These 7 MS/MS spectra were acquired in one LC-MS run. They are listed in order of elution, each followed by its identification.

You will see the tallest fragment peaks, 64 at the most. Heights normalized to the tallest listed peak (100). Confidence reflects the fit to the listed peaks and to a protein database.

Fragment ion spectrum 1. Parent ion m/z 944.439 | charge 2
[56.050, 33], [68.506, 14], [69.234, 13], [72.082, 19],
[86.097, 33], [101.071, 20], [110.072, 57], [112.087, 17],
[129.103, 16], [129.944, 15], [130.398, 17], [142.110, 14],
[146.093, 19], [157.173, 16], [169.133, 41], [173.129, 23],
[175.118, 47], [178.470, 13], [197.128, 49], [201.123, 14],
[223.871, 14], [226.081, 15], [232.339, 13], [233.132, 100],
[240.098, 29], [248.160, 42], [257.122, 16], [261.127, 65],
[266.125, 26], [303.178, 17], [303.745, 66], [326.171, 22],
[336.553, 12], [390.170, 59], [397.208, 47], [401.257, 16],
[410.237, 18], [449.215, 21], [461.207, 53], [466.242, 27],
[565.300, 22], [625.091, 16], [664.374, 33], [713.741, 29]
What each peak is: a(2) 233.132, b(2) 261.127, b(3) 390.170, H immonium 110.072, b(4) 461.207, b(2)-CH4SO 197.128, b(4)-CH4SO 397.208, y(1) 175.118, y(6) 664.374, L/I immonium 86.097, y(4) 466.242, internal-HQ 266.125, b(3)-CH4SO 326.171, y(4)-NH3 449.215, Q immonium 101.071, V immonium 72.082, R-NH3 immonium 112.087, y(3) 303.178
Leading candidate: M(ox)IEAYHQGYDVVYGAR, probability 0.99

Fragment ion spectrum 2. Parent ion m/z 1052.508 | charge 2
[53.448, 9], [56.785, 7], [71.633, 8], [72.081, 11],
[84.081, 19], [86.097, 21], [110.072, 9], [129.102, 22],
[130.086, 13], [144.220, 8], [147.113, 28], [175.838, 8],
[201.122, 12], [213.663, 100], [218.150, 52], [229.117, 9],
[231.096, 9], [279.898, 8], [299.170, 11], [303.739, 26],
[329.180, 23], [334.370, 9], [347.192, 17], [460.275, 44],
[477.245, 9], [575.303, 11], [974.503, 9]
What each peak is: y(2) 218.150, y(4) 460.275, y(1) 147.113, y(3)-H2O 329.180, y(1)-H2O 129.102, L/I immonium 86.097, K-NH3 immonium 84.081, y(3) 347.192, y(1)-NH3 130.086, y(2)-NH3 201.122, b(3) 299.170, y(5) 575.303, V immonium 72.081, internal-VE 229.117, H immonium 110.072
Leading candidate: QGISM(ox)HM(ox)QTLVEAADLEAK, probability 0.90

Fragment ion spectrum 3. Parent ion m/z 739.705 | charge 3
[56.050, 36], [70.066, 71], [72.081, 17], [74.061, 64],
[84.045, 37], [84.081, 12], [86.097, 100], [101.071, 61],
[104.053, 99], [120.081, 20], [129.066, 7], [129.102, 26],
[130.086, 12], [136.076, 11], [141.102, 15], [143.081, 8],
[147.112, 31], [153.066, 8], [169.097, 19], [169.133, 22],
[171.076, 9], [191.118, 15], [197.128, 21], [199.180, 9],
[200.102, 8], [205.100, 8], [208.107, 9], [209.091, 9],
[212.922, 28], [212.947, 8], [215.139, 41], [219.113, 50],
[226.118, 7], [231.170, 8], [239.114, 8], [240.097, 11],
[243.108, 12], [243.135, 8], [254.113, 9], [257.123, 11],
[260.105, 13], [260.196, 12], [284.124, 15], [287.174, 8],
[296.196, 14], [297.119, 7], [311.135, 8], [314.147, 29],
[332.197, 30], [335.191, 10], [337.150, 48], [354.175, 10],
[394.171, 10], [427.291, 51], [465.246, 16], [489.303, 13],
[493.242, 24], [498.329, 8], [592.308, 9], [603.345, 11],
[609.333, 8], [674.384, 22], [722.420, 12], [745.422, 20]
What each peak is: L/I immonium 86.097, M immonium 104.053, P immonium 70.066, y(1)²⁺ 74.061, a(1) 101.071, b(3)-NH3 337.150, Q-NH3 immonium 84.045, y(1) 147.112, y(1)-H2O 129.102, y(6) 674.384, F immonium 120.081, y(7) 745.422, internal-MQ 260.105, y(4) 489.303, y(2) 260.196, y(1)-NH3 130.086, K-NH3 immonium 84.081, internal-QQ 257.123, y(5) 603.345, b(3) 354.175, b(2)-NH3 209.091, b(2)-H2O 208.107, internal-AA 143.081, internal-QA 200.102, b(2) 226.118
Leading candidate: QPQPPFTTSTMQQAANTQLK, probability 0.90

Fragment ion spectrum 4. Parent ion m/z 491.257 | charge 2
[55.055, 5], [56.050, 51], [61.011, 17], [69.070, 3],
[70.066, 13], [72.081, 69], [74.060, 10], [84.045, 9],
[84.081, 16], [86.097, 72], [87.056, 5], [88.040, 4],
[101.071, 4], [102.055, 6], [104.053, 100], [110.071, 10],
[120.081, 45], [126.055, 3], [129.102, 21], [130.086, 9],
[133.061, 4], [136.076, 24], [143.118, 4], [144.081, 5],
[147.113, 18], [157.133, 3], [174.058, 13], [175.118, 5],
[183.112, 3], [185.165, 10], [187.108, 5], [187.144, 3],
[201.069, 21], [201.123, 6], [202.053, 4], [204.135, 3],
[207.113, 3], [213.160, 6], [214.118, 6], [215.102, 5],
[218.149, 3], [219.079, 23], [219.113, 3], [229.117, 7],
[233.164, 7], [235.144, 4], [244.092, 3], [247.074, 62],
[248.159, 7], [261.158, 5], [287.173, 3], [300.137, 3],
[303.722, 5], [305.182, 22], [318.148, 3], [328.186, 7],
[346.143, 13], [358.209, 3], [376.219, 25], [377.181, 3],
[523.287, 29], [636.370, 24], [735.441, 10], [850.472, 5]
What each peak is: M immonium 104.053, L/I immonium 86.097, V immonium 72.081, b(2) 247.074, F immonium 120.081, y(5) 523.287, y(4) 376.219, y(6) 636.370, a(2) 219.079, y(3) 305.182, y(1)-H2O 129.102, y(1) 147.113, K-NH3 immonium 84.081, b(3) 346.143, internal-VL-CO 185.165, T immonium 74.060, y(7) 735.441, y(1)-NH3 130.086, internal-LF-CO 233.164, y(2) 248.159, internal-DVL 328.186, internal-VL 213.160, y(8) 850.472, internal-DV 215.102, internal-DV-CO 187.108, internal-LF 261.158, D immonium 88.040, y(4)-H2O 358.209, internal-FAGT 377.181, internal-FA 219.113, a(3) 318.148, y(3)-H2O 287.173
Leading candidate: MDVLFAGTK, probability 0.99

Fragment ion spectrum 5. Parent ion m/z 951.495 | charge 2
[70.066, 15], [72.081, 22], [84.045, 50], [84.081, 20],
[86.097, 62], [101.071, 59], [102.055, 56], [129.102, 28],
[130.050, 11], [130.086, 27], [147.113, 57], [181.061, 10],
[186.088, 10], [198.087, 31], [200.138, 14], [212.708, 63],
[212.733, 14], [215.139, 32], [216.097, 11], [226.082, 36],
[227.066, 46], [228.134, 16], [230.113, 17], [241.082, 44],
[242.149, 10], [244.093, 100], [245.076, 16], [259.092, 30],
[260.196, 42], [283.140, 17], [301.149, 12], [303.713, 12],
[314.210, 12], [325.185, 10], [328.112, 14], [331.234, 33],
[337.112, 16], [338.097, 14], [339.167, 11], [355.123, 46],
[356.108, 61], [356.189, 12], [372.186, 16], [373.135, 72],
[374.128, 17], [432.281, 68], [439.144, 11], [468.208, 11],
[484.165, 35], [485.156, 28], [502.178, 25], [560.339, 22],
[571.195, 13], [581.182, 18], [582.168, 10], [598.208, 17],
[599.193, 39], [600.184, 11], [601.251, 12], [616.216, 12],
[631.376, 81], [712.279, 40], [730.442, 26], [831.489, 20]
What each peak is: b(2) 244.093, y(6) 631.376, b(3) 373.135, y(4) 432.281, L/I immonium 86.097, b(3)-NH3 356.108, a(1) 101.071, y(1) 147.113, E immonium 102.055, E-H2O immonium 84.045, b(3)-H2O 355.123, b(2)-NH3 227.066, internal-EE-H2O 241.082, y(2) 260.196, b(6)-NH3 712.279, b(5)-NH3 599.193, b(2)-H2O 226.082, b(4)-H2O 484.165, y(3) 331.234, internal-TL 215.139, internal-EE 259.092, y(1)-H2O 129.102, b(4)-NH3 485.156, y(1)-NH3 130.086, y(7) 730.442, b(4) 502.178, V immonium 72.081, y(5) 560.339, K-NH3 immonium 84.081, y(8) 831.489, internal-QT 230.113, b(5)-H2O 598.208, internal-AQT-H2O 283.140, internal-AQTA 372.186, internal-DE 245.076, internal-NL 228.134, internal-NL-CO 200.138, y(3)-NH3 314.210, b(5) 616.216, internal-NLQ 356.189, internal-AQT 301.149, a(2) 216.097, internal-LQ 242.149
Leading candidate: QDEENLQTLTVAQTAIK, probability 0.99

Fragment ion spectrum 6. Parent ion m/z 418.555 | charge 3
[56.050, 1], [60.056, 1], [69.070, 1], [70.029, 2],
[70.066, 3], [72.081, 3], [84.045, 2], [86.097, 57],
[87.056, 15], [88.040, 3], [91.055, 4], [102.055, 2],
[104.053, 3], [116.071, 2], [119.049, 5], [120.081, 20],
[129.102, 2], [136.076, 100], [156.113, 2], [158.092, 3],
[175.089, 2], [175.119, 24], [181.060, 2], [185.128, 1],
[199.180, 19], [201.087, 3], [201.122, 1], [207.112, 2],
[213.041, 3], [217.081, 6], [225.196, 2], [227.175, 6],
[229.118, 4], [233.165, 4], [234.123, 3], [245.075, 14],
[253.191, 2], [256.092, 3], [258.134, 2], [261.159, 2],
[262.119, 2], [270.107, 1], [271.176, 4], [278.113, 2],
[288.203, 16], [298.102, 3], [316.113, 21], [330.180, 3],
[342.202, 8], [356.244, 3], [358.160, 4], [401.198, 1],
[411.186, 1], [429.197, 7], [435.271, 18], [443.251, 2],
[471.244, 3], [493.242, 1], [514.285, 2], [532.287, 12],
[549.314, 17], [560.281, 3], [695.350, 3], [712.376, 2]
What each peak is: Y immonium 136.076, L/I immonium 86.097, y(1) 175.119, internal-DEA 316.113, F immonium 120.081, a(2) 199.180, y(3) 435.271, y(4) 549.314, y(2) 288.203, N immonium 87.056, internal-DE 245.075, y(4)-NH3 532.287, b(3) 342.202, internal-IDEA 429.197, b(2) 227.175, internal-DE-CO 217.081, internal-FI-CO 233.165, internal-ID 229.118, y(2)-NH3 271.176, internal-IDE 358.160, internal-NF-CO 234.123, b(4) 471.244, y(1)-NH3 158.092, D immonium 88.040, y(5)-NH3 695.350, internal-EA 201.087, internal-DEA-H2O 298.102, internal-NF 262.119, y(5) 712.376, internal-YN 278.113, E immonium 102.055, internal-FI 261.159, E-H2O immonium 84.045, a(4) 443.251, internal-ID-CO 201.122
Leading candidate: LIDEAYNFIR, probability 0.99

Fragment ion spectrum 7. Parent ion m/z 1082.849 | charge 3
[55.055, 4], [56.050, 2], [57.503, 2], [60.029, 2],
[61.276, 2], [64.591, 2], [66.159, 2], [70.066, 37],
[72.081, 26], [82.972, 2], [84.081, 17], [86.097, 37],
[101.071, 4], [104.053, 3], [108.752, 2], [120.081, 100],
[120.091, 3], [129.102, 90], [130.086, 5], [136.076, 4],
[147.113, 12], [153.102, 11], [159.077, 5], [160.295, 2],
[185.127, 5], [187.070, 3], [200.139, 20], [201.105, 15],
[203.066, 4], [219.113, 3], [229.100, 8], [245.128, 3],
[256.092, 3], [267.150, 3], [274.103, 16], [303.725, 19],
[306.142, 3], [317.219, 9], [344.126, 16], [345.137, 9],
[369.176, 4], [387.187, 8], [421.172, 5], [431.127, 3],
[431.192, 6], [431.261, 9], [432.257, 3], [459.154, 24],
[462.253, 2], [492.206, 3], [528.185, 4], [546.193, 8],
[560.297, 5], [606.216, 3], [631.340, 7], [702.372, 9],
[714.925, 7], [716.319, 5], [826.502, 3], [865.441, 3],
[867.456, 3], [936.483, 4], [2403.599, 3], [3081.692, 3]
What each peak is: F immonium 120.081, y(1)-H2O 129.102, L/I immonium 86.097, P immonium 70.066, V immonium 72.081, internal-PMDD 459.154, b(2) 200.139, K-NH3 immonium 84.081, internal-PMD 344.126, internal-ASD 274.103, internal-PM-CO 201.105, y(1) 147.113, internal-ASDA 345.137, y(7) 702.372, y(3) 317.219, y(4) 431.261, internal-PM 229.100, internal-LASD 387.187, y(6) 631.340, internal-PGFE 431.192, y(1)-NH3 130.086, internal-LA 185.127, y(5) 560.297, internal-SDAF 421.172, internal-AS 159.077, Y immonium 136.076, internal-SD 203.066, y(9) 936.483, internal-ASD-H2O 256.092, y(8) 865.441, internal-AYA 306.142, internal-FP 245.128, M immonium 104.053, internal-DA 187.070, internal-AF 219.113
Leading candidate: AKPGFEDAVLASDAFFPMDDSVAYAAENGIK, probability 0.90

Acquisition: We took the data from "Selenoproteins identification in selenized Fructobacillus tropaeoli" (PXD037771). Sampled organism(s): Fructobacillus tropaeoli. The study examines how the lactic acid bacterium Fructobacillus tropaeoli CRL 2034 makes selenoproteins. Cells were grown with 0 or 5 ppm selenium, and their cell-free extracts were separated by size-exclusion chromatography with selenium detection by ICP-MS. The main selenium peak was then digested and analysed by shotgun proteomics. Sample conditions: strain: CRL 2034; material: cell-free extract; medium: MRSf; time: 24 h growth; extract: size-exclusion chromatography selenium peak fraction, trypsin digest. Enzymatic digestion was performed using trypsin. Tandem mass spectra were obtained on Q Exactive HF by means of HCD fragmentation.